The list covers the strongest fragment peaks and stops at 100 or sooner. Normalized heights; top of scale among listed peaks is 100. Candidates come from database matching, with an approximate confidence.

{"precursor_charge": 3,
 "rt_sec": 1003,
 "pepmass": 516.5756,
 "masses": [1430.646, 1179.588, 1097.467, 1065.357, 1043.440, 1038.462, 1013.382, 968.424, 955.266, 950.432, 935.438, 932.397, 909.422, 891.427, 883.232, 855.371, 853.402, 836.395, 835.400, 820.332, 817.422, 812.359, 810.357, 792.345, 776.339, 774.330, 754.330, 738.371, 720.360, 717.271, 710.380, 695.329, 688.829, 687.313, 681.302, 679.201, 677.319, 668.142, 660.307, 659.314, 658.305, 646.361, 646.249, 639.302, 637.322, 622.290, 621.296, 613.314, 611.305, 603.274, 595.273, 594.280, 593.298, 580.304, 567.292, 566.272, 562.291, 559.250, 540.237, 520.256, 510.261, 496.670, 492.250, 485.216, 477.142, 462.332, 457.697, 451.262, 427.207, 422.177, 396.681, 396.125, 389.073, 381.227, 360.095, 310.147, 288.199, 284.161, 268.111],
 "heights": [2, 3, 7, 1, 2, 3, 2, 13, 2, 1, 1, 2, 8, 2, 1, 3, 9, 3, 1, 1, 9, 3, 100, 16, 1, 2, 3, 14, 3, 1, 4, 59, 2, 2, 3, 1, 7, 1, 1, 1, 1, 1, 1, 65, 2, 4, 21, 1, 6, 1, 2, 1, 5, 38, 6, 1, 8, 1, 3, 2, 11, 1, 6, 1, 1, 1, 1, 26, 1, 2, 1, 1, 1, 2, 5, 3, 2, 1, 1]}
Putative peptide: TAHVTEVDDEYIR - very high, 99%
Modified residues: none | Elemental formula: C66H102N18O25 | Calculated mass: 1546.7264 Da | Share of listed intensity explained: 81% | Residues whose order the peaks leave open: T1-H3, V4-T5
Fragment assignments:
- 288.199: y2
- 310.147: b3
- 396.681: y6-H2O^2
- 427.207: b8^2
- 451.262: y3
- 492.250: b5-H2O
- 510.261: b5
- 540.237: b10-H2O^2
- 562.291: y4-H2O
- 580.304: y4
- 611.305: a6
- 621.296: b6-H2O
- 639.302: b6
- 677.319: y5-H2O
- 687.313: b12^2
- 695.329: y5
- 710.380: a7
- 720.360: b7-H2O
- 738.371: b7
- 792.345: y6-H2O
- 810.357: y6
- 853.402: b8
- 909.422: y7
- 968.424: b9
- 1038.462: y8
- 1097.467: b10

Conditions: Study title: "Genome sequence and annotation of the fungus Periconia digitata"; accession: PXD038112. The biological material was derived from Periconia digitata. Conditions of this sample: strain: Y3 (CNCM I-4278); material: mycelium. Proteins were cut into peptides with trypsin. Which instrument? timsTOF Pro.